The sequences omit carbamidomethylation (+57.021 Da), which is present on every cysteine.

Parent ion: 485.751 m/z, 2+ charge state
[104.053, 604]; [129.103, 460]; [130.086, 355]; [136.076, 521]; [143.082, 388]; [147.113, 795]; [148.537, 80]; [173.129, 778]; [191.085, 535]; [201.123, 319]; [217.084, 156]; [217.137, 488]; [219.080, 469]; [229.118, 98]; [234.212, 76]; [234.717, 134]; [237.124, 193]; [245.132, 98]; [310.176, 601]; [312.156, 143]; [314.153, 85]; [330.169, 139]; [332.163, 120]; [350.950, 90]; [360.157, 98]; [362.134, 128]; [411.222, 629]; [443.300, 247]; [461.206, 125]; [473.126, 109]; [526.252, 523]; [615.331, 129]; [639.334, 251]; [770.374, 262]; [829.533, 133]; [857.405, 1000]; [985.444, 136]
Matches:
1. ISMIDTYK | 0.99
Mods: none
Molecular formula: C43H71N9O14S
Calculated mass: 969.4841 Da
Protein match: DUF4878 domain-containing protein (HMPREF9195_01816, A0AA87TED2)
Position in protein: 248-255
Marked peaks: 857.405 -> y7, 147.113 -> y1, 173.129 -> a2, 411.222 -> y3, 104.053 -> M immonium, 310.176 -> y2, 191.085 -> internal SM-CO, 526.252 -> y4, 136.076 -> Y immonium, 217.137 -> internal MI-CO, 219.080 -> internal SM, 129.103 -> y1-H2O, 130.086 -> y1-NH3, 201.123 -> b2, 770.374 -> y6, 639.334 -> y5, 217.084 -> internal DT, 461.206 -> internal MIDT, 332.163 -> b3, 229.118 -> internal ID, 245.132 -> internal MI, 360.157 -> internal MID, 314.153 -> b3-H2O

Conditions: Experimental condition: material: cell pellet. Protein cleavage by trypsin. Mass spectrometer used: Q Exactive.